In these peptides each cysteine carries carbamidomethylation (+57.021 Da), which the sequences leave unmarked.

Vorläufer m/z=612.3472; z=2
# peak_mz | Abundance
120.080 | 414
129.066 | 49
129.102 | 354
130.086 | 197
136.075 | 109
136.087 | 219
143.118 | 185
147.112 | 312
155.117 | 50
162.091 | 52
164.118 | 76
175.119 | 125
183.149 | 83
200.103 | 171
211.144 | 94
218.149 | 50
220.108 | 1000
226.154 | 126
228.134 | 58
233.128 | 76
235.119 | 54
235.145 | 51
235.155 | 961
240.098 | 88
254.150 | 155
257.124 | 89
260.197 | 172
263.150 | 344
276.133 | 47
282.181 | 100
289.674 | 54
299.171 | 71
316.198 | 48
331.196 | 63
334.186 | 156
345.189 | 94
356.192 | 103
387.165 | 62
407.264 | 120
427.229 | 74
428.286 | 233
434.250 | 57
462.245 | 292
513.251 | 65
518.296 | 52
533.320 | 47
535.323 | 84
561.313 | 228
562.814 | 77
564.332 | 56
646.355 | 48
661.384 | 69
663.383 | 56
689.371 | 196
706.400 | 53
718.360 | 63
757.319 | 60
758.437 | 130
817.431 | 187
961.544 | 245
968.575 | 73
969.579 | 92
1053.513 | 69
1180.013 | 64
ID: (+26.02)-VHAQVQQFLK
Estimated confidence: very likely, 85%
Also possible: none of these - long shot, 15%
PTMs: an acetaldehyde adduct on the N-terminus | Theoretical neutral mass: 1222.6822 Da | Matched intensity: 56% | Cleavages seen: 8 of 9 | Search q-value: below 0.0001 | Protein match: WASH complex subunit 5 (WASHC5, Q12768) | Protein positions: 337-346 | Order not fixed by the main ion series: V1-H2
Ion assignments:
  235.155 a2
  120.080 imm. F
  129.102 y1-H2O
  263.150 b2
  147.112 y1
  462.245 b4
  961.544 y8
  561.313 b5
  130.086 y1-NH3
  689.371 b6
  817.431 b7
  260.197 y2
  200.103 internal-AQ
  334.186 b3
  407.264 y3
  356.192 internal-QVQ
  345.189 b6++
  257.124 internal-QQ
  535.323 y4
  427.229 internal-AQVQ
  299.171 internal-AQV
  228.134 internal-QV
  434.250 a4
  663.383 y5
  518.296 y4-NH3
  646.355 y5-NH3
  276.133 internal-QF
  533.320 a5

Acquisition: The sample was obtained from Homo sapiens. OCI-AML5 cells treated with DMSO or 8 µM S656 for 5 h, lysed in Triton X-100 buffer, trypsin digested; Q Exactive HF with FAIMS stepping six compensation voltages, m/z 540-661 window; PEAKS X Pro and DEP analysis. Recorded for this sample: strain: OCI-AML5; material: cells. Protein cleavage by trypsin. Which instrument and fragmentation? Q Exactive HF and HCD.